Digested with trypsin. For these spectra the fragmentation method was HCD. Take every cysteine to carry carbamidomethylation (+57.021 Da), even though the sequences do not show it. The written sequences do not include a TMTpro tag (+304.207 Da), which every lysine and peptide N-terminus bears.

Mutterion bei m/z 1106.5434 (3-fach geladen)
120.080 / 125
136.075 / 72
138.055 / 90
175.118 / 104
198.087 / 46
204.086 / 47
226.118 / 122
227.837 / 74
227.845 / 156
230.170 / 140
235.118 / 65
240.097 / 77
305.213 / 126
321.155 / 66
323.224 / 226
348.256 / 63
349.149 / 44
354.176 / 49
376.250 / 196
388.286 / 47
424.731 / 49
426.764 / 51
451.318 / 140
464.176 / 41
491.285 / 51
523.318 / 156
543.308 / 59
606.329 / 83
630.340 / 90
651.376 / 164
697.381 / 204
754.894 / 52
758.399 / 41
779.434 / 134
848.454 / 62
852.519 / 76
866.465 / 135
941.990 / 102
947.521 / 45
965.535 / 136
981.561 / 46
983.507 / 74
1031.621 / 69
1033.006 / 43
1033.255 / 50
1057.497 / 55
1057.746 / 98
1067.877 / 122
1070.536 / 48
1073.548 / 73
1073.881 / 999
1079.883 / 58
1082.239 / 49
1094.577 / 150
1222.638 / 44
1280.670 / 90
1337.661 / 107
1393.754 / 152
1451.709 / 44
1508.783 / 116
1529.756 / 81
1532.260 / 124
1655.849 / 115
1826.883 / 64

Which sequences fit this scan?
AFQQSVEQDNLFDIS(ph)TEEGSTKR
Conf.: 0.90
Could also be: AFQQSVEQDNLFDIST(ph)EEGSTKR (prob. 0.10)

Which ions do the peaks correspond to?
p-H3PO4+++: 1073.881
y10-H3PO4++: 697.381
b1: 376.250
b3: 651.376
b2: 523.318
y10-H3PO4: 1393.754
b7: 1094.577
b6: 965.535
b5: 866.465
b4: 779.434
whole tag: 305.213
Imm-F: 120.080
y11-H3PO4: 1508.783
y12-H3PO4: 1655.849
b9: 1337.661
y1: 175.118
y14-H3PO4++: 941.990
y9-H3PO4: 1280.670
y8++: 606.329
y5: 852.519
b13: 1826.883
a1: 348.256
b5-H2O: 848.454
y11-H3PO4++: 754.894
y5++: 426.764
y6++: 491.285
y6: 981.561
b6-H2O: 947.521
b8: 1222.638
b10: 1451.709

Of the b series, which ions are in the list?
b1, b2, b3, b4, b5, b6, b7, b8, b9, b10 and b13.

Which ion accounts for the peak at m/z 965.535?
It is b6 at m/z 965.535: the first 6 residues (AFQQSV), charge 1+.

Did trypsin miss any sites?
Yes, 1; the enzyme did not cut after K22.

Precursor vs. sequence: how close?
Calculated m/z: 1106.5443; error: -0.8 ppm.